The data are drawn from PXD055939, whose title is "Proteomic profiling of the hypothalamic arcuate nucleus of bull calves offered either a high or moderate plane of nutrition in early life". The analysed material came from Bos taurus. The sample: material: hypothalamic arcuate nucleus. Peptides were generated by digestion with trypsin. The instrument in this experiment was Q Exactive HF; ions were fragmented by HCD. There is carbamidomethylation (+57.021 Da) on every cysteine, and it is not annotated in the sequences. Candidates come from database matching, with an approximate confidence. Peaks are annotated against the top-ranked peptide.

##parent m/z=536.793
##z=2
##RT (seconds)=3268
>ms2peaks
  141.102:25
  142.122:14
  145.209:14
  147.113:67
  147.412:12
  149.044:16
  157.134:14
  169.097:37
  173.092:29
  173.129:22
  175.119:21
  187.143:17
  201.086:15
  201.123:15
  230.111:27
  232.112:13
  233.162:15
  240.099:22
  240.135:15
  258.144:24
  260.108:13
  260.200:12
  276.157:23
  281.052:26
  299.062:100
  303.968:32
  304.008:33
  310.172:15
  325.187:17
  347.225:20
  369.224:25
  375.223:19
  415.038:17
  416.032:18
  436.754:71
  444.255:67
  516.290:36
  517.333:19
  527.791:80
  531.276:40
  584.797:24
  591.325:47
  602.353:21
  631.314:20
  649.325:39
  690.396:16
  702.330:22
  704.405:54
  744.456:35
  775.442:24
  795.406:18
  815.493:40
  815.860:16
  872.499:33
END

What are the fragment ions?
y1+ = 175.119, y4+ = 444.255, y5+ = 591.325, y6+ = 704.405, y7+ = 775.442, y8+ = 872.499, y8++ = 436.754, b2+ = 201.086, a2+ = 173.092, prec-H2O++ = 527.791

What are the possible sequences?
AEPAIFPATR, 99%